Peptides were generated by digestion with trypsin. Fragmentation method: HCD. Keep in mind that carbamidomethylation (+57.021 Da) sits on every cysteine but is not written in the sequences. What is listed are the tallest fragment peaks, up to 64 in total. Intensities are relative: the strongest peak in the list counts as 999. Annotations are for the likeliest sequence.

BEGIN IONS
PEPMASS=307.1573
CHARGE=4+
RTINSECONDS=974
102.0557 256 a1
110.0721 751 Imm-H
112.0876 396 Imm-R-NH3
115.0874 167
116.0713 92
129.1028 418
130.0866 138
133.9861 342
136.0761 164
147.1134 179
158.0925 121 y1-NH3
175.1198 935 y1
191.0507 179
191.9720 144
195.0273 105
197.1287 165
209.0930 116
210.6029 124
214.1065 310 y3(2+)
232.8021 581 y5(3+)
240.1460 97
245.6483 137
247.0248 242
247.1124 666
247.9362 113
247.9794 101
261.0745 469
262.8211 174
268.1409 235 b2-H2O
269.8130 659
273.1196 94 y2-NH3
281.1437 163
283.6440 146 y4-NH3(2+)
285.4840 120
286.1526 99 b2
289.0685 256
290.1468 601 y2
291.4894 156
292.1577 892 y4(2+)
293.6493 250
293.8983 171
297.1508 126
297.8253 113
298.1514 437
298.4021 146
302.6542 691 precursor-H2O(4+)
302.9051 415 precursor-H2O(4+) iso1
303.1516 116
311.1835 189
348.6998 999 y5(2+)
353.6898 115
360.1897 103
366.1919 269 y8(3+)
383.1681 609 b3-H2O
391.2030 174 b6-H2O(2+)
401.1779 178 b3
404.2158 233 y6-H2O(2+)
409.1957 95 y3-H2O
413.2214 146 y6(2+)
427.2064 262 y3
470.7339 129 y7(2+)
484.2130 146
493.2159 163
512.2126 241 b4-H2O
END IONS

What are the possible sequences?
ERDEIRHDR (prob. 99%)